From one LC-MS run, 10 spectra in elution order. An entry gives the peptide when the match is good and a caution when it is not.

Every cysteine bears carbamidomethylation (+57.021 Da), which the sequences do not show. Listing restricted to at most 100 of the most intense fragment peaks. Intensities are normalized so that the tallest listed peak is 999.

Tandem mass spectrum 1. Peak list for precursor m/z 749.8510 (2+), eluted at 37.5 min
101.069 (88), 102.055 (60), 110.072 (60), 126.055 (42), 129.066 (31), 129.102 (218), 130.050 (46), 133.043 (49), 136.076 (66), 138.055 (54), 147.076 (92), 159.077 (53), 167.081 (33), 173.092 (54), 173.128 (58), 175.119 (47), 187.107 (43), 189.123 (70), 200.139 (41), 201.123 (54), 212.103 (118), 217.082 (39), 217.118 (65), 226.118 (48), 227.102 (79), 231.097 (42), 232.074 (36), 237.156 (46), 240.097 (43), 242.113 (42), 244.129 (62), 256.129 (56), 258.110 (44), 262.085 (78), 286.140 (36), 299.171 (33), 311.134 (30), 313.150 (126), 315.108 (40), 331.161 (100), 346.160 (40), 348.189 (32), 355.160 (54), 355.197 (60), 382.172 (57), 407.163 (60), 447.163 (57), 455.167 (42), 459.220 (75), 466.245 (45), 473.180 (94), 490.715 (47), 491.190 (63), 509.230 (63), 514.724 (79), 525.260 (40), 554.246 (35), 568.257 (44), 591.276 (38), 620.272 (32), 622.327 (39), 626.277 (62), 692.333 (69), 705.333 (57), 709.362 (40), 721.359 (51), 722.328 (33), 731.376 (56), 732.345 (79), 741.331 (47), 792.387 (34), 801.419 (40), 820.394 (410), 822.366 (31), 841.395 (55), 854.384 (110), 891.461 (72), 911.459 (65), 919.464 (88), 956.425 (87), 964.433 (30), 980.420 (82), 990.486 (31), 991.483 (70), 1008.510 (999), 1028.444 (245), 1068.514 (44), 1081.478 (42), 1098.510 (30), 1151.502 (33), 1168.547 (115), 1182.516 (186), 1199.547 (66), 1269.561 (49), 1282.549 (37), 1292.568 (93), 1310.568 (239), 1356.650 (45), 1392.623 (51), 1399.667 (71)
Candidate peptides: {"ASATCPPRDPEQVA": "99%"}
Mods: only the fixed ones; Molecular formula: C61H99N19O23S; Measured neutral mass: 1497.687 Da
Ions assigned: 102.055 is imm E; 133.043 is imm C(cam); 159.077 is b2; 189.123 is y2; 212.103 is b3-H2O; 299.171 is y3-H2O; 313.150 is b4-H2O; 331.161 is b4; 355.160 is int. PEQ; 473.180 is b5-H2O; 491.190 is b5; 525.260 is y5-H2O; 692.333 is int. PPRDPE; 705.333 is b13^2; 741.331 is prec-NH3^2; 841.395 is b8; 911.459 is y8; 956.425 is b9; 990.486 is y9-H2O; 991.483 is y9-NH3; 1008.510 is y9; 1151.502 is y10-NH3; 1168.547 is y10; 1182.516 is b11; 1292.568 is b12-H2O; 1310.568 is b12; 1392.623 is b13-NH3

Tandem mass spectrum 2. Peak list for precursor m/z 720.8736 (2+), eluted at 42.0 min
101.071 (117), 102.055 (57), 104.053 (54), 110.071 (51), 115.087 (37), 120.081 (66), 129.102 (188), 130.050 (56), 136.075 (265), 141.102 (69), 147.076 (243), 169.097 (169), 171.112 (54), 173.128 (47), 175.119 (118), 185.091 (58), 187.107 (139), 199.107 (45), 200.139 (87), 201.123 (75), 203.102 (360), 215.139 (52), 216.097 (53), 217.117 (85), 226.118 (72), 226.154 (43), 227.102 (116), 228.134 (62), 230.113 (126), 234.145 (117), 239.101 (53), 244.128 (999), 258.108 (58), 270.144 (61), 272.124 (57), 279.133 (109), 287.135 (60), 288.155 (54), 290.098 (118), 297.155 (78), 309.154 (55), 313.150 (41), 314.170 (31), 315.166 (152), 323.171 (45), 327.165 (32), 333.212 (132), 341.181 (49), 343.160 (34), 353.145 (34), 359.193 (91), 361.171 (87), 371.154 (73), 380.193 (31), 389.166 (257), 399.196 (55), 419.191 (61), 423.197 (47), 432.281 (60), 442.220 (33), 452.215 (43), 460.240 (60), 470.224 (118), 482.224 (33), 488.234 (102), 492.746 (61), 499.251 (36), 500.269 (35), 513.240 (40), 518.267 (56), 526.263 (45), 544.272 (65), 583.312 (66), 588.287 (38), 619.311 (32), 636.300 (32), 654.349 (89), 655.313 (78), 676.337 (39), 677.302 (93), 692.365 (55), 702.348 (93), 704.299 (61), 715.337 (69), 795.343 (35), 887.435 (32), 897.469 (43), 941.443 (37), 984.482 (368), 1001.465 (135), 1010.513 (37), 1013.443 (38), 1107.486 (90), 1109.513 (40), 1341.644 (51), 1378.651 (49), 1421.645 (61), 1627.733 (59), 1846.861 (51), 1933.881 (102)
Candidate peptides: {"SVTQQPGSEVIAPQ": "90%"}
Mods: none; Molecular formula: C61H101N17O23; Measured neutral mass: 1439.733 Da
Ions assigned: 101.071 is imm Q; 102.055 is imm E; 130.050 is y1-NH3; 147.076 is y1; 169.097 is b2-H2O; 187.107 is b2; 226.118 is y2-H2O; 227.102 is y2-NH3; 244.128 is y2; 270.144 is b3-H2O; 288.155 is b3; 297.155 is y3-H2O; 315.166 is y3; 371.154 is int. PGSE; 470.224 is int. PGSEV; 526.263 is b5-H2O; 544.272 is b5; 583.312 is int. PGSEVI; 897.469 is y9

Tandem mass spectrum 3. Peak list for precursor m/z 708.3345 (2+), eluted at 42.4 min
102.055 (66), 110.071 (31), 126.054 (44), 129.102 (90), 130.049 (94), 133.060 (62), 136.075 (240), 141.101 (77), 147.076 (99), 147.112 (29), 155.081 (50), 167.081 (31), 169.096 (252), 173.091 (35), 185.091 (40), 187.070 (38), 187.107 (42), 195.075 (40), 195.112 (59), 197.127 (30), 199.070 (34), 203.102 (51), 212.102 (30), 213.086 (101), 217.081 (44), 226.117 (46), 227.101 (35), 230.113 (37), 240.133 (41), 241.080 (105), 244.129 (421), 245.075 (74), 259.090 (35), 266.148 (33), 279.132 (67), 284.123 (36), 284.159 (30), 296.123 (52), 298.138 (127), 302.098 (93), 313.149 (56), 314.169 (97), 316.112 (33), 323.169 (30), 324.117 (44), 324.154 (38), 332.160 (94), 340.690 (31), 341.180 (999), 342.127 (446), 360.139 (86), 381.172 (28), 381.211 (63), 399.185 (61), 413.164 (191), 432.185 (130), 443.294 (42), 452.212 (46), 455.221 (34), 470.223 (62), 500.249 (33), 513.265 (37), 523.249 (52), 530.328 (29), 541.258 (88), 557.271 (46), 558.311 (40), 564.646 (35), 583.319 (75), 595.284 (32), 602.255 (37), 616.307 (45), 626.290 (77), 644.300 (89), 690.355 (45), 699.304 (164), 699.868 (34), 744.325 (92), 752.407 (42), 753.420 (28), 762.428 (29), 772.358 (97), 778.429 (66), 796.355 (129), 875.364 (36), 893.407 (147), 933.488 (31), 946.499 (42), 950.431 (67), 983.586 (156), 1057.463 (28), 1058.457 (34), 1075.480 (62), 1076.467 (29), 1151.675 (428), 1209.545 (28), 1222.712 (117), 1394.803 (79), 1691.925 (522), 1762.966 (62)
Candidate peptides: {"PAYPAGSPGYNPPQ": "99%"}
Mods: none; Molecular formula: C65H90N16O20; Measured neutral mass: 1414.654 Da
Ions assigned: 130.049 is y1-NH3; 136.075 is imm Y; 141.101 is a2; 147.076 is y1; 169.096 is b2; 226.117 is y2-H2O; 227.101 is y2-NH3; 244.129 is y2; 313.149 is int. PAGS; 323.169 is y3-H2O; 324.154 is y3-NH3; 332.160 is b3; 341.180 is y3; 432.185 is int. PGYN; 455.221 is y4; 500.249 is b5; 557.271 is b6; 616.307 is a7; 626.290 is b7-H2O; 644.300 is b7; 772.358 is y7; 1057.463 is b11-H2O; 1058.457 is b11-NH3; 1075.480 is b11

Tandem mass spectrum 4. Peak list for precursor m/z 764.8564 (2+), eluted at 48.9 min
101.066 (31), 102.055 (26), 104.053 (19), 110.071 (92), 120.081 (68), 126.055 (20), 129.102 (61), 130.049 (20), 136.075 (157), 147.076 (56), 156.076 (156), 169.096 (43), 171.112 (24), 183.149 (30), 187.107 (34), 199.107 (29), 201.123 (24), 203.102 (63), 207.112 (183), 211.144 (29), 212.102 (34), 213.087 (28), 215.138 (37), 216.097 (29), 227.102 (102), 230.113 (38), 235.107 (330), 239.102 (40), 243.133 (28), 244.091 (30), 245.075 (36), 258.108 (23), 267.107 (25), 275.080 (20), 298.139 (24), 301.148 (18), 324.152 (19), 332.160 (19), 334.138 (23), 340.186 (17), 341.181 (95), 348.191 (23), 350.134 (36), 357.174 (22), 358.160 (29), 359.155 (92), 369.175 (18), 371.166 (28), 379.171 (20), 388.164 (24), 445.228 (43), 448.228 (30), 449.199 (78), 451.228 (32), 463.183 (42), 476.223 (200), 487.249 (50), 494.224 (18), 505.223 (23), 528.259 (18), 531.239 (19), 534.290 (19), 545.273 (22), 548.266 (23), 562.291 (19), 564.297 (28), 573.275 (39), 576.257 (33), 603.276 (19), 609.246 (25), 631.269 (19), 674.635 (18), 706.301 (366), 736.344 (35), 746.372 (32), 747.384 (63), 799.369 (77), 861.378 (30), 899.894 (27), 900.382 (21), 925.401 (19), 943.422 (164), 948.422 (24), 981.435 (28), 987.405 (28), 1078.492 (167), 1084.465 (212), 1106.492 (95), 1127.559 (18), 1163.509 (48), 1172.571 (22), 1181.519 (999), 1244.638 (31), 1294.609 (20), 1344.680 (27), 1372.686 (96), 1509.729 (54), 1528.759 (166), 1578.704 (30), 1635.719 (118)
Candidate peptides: {"AYIPPSGHPPESGYG": "99%"}
Mods: none; Molecular formula: C70H97N17O22; Measured neutral mass: 1527.698 Da
Ions assigned: 102.055 is imm E; 110.071 is imm H; 136.075 is imm Y; 183.149 is int. IP-CO; 199.107 is int. PE-CO; 207.112 is a2; 211.144 is int. IP; 227.102 is int. PE; 235.107 is b2; 239.102 is y2; 324.152 is int. PPE; 348.191 is b3; 379.171 is int. PSGH; 476.223 is int. PPSGH; 573.275 is int. PPSGHP; 609.246 is y6; 631.269 is int. PPESGY; 706.301 is y7; 900.382 is y9; 987.405 is y10; 1084.465 is y11; 1163.509 is y12-H2O; 1181.519 is y12; 1294.609 is y13

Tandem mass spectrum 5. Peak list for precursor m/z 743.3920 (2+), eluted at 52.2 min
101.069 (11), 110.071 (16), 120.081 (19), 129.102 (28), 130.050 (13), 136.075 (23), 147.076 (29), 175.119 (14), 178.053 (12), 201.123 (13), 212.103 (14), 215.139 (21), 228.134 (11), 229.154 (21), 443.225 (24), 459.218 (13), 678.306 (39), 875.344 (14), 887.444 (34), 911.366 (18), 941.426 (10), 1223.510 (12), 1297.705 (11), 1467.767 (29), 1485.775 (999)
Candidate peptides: {"(-17.03)-QVSRTSGGAGGLGSLR": "60%"}
Measured neutral mass: 1484.769 Da
Ions assigned: 101.069 is imm Q; 175.119 is y1; 941.426 is b11; 1485.775 is prec

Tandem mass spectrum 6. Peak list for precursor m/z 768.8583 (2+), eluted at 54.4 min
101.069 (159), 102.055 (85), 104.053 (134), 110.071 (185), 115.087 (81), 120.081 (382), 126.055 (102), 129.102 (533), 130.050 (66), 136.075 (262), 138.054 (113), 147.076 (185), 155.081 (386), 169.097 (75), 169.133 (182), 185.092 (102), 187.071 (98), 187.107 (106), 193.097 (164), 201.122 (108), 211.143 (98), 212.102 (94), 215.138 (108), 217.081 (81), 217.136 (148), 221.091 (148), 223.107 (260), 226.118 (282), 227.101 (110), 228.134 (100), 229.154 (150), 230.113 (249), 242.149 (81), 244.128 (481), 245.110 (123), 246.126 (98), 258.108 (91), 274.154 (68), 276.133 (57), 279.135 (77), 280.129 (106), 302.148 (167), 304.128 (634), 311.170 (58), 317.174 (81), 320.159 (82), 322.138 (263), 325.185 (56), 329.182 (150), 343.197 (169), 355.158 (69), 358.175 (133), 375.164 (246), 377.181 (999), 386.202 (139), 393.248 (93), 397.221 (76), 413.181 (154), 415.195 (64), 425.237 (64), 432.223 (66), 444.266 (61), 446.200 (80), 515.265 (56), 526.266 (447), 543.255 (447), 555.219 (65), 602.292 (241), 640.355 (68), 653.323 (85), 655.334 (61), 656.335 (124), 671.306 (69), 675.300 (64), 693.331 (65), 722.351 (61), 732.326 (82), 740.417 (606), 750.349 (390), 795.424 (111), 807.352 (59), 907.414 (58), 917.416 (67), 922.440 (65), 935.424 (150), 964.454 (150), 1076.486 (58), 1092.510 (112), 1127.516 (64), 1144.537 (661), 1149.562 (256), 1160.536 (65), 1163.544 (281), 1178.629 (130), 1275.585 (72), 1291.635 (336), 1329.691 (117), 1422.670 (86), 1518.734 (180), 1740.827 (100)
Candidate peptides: {"GYTAPPYGQPQPGFG": "99%"}
Mods: none; Molecular formula: C72H97N17O21; Measured neutral mass: 1535.702 Da
Ions assigned: 120.081 is imm F; 136.075 is imm Y; 193.097 is a2; 221.091 is b2; 223.107 is y2; 280.129 is y3; 302.148 is int. PGF; 304.128 is b3-H2O; 322.138 is b3; 358.175 is int. PPY; 375.164 is b4-H2O; 377.181 is y4; 415.195 is int. PPYG; 446.200 is int. PYGQ; 543.255 is int. PPYGQ; 602.292 is y6; 722.351 is a7; 750.349 is b7; 917.416 is b9-H2O; 935.424 is b9; 1127.516 is y11-NH3; 1144.537 is y11; 1160.536 is b11

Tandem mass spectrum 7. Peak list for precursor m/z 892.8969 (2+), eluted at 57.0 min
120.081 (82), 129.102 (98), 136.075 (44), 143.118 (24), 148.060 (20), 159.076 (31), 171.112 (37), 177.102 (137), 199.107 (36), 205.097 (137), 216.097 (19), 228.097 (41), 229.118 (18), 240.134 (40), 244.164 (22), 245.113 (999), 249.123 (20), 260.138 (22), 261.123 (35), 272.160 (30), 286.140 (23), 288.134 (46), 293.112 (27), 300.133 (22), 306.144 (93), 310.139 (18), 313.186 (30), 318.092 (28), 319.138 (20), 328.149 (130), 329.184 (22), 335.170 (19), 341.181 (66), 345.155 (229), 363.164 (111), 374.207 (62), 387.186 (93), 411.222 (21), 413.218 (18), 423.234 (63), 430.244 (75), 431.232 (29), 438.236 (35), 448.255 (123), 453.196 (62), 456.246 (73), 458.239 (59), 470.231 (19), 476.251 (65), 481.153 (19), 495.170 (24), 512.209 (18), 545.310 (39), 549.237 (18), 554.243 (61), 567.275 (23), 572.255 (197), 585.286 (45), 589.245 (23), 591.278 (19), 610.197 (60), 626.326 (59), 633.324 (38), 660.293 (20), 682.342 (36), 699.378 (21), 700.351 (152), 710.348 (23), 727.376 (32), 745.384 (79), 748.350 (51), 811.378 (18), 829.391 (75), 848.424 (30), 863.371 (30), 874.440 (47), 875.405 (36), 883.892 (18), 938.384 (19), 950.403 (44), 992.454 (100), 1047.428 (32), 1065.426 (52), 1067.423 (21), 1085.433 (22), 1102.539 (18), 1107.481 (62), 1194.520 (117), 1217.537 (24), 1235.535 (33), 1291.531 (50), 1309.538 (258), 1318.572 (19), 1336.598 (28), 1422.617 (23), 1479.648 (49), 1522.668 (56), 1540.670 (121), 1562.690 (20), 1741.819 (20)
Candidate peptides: {"GFTGIDSDYEKPETPE": "99%"}
Mods: none; Molecular formula: C78H113N17O31; Measured neutral mass: 1783.779 Da
Ions assigned: 120.081 is imm F; 136.075 is imm Y; 143.118 is int. GI-CO; 148.060 is y1; 159.076 is int. TG; 171.112 is int. GI; 177.102 is a2; 199.107 is int. TP; 205.097 is b2; 229.118 is int. ID; 245.113 is y2; 249.123 is int. FT; 272.160 is int. TGI; 286.140 is int. GID; 288.134 is b3-H2O; 293.112 is int. YE; 306.144 is b3; 318.092 is int. DSD; 328.149 is y3-H2O; 335.170 is a4; 345.155 is b4-H2O; 363.164 is b4; 387.186 is int. TGID; 448.255 is a5; 456.246 is int. KPET; 458.239 is b5-H2O; 476.251 is b5; 481.153 is int. DSDY; 495.170 is int. SDYE; 554.243 is y9^2; 572.255 is y5; 589.245 is y10-NH3^2; 591.278 is b6; 660.293 is b7-H2O; 682.342 is y6-H2O; 700.351 is y6; 811.378 is y7-H2O; 829.391 is y7; 883.892 is prec-H2O^2; 938.384 is b9-H2O; 992.454 is y8; 1067.423 is b10-H2O; 1085.433 is b10; 1107.481 is y9; 1194.520 is y10; 1291.531 is y11-H2O; 1309.538 is y11; 1422.617 is y12; 1479.648 is y13; 1522.668 is b14-H2O; 1540.670 is b14; 1562.690 is y14-H2O

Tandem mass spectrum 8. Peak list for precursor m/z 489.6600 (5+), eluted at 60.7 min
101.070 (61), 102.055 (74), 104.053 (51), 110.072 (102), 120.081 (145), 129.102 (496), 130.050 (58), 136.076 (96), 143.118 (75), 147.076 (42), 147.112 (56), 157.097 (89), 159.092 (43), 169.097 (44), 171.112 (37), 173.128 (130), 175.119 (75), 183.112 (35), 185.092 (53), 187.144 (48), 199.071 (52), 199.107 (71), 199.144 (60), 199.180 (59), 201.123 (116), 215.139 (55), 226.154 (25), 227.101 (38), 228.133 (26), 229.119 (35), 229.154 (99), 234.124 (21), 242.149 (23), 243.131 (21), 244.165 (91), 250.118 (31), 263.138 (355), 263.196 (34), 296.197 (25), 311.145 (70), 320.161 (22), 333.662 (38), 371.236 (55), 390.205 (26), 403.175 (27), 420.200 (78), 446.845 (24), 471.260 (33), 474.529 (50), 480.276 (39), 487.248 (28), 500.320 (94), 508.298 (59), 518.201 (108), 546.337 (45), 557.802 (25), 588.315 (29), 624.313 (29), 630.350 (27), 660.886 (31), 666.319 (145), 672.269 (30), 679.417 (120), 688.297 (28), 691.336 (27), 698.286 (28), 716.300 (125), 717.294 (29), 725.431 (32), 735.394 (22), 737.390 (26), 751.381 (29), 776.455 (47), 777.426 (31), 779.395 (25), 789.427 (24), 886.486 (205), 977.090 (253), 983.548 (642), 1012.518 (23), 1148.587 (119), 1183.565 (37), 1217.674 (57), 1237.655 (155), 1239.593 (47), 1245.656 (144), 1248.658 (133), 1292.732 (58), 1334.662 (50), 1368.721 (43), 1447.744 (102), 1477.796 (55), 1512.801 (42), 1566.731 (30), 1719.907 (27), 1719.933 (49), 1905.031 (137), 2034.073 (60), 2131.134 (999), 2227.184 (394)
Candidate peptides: {"(+42.01)-SSPPEGKLETKAGHPPAVKAGGMR": "99%"}
Mods: acetylation on the N-terminus; Molecular formula: C105H174N32O33S; Measured neutral mass: 2443.264 Da
Ions assigned: 102.055 is a1; 104.053 is imm M; 110.072 is imm H; 130.050 is b1; 175.119 is y1; 199.071 is b2-H2O; 403.175 is y4-NH3; 420.200 is y4; 789.427 is y8; 886.486 is y9; 983.548 is y10; 1248.658 is y13; 1477.796 is y15; 1719.933 is y17; 1905.031 is y19; 2034.073 is y20; 2131.134 is y21

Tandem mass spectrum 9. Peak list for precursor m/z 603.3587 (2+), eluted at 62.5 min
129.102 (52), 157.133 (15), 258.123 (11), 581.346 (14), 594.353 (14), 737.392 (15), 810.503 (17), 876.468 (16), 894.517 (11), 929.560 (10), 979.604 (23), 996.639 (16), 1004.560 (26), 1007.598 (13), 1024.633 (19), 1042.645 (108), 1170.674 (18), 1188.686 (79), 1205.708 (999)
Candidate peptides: {"ALKRQGRTLY": "90%"}
Mods: none; Molecular formula: C53H92N18O14; Measured neutral mass: 1204.703 Da
Ions assigned: 157.133 is a2; 594.353 is prec-H2O^2; 737.392 is y6; 810.503 is b7; 876.468 is y7-NH3; 894.517 is b8-NH3; 996.639 is a9; 1004.560 is y8-NH3; 1007.598 is b9-NH3; 1024.633 is b9; 1205.708 is prec

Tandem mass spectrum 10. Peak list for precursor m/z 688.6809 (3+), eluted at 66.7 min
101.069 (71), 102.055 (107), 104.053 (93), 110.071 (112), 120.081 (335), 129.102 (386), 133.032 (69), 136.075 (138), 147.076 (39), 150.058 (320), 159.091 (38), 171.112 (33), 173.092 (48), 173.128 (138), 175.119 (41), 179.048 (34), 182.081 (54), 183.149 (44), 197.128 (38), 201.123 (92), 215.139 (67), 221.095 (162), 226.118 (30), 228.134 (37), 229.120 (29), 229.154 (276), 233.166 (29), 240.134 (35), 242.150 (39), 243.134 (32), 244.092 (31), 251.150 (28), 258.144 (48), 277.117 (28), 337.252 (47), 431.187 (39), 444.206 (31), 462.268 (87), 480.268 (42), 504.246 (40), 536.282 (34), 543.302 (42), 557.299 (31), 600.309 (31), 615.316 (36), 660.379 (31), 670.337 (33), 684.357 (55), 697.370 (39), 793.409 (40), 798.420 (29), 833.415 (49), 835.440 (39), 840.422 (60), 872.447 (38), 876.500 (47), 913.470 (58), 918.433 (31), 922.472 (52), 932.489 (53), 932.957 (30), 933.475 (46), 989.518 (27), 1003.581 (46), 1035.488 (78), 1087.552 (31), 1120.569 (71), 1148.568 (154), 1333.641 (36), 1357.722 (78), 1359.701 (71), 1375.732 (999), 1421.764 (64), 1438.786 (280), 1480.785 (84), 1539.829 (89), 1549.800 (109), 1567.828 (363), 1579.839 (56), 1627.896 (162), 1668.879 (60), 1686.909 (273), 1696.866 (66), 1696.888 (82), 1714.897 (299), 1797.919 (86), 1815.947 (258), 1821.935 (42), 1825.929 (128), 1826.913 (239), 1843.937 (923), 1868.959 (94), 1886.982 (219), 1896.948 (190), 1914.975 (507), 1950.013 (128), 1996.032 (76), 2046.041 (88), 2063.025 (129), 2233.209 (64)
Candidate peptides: {"QIRQGNTKQRIDEFEAM": "99%"}
Mods: none; Molecular formula: C86H142N28O29S; Measured neutral mass: 2063.021 Da
Ions assigned: 102.055 is imm E; 104.053 is imm M; 120.081 is imm F; 150.058 is y1; 221.095 is y2; 242.150 is b2; 697.370 is b6; 798.420 is b7; 913.470 is b15-H2O^2; 922.472 is b15^2; 1421.764 is b12-NH3; 1438.786 is b12; 1539.829 is a13; 1567.828 is b13; 1686.909 is a14; 1696.888 is b14-H2O; 1714.897 is b14; 1815.947 is a15; 1825.929 is b15-H2O; 1826.913 is b15-NH3; 1843.937 is b15; 1886.982 is a16; 1896.948 is b16-H2O; 1914.975 is b16

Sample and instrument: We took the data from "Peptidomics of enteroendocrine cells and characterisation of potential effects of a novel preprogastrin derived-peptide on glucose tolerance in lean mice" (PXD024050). The sample under study is from Mus musculus. No protease was used to prepare these peptides. Mass spectrometer used: Q Exactive.